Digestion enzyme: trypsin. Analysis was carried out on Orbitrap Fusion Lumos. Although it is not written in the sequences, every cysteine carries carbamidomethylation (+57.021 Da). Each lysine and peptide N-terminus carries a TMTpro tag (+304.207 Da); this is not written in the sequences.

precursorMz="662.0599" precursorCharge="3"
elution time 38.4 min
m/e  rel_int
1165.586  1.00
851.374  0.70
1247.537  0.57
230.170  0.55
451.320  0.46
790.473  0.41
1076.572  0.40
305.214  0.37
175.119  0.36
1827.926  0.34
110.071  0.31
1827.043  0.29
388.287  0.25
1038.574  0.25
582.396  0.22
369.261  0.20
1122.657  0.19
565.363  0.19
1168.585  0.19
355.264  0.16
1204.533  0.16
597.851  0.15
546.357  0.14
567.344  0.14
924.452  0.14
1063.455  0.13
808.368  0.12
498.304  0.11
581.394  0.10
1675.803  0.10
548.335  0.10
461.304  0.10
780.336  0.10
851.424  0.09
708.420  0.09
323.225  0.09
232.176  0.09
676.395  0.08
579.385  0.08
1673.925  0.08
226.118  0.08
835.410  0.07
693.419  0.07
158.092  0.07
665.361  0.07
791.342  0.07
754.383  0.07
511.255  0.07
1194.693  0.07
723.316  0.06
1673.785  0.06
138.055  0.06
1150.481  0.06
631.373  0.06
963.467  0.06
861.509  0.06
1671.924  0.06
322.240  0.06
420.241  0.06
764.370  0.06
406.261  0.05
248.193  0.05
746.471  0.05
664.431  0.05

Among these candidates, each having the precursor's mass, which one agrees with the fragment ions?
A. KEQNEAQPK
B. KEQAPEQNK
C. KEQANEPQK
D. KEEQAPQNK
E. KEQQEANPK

D, that is, KEEQAPQNK.

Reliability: 0.99
Annotated peaks:
| m/z | ion |
|---|---|
| 305.214 | intact tag |
| 369.261 | b1++ |
| 451.320 | y1 |
| 498.304 | b3++ |
| 548.335 | y2-NH3 |
| 565.363 | y2 |
| 597.851 | b5++ |
| 676.395 | y3-NH3 |
| 693.419 | y3 |
| 790.473 | y4 |
| 861.509 | y5 |
| 1194.693 | b5 |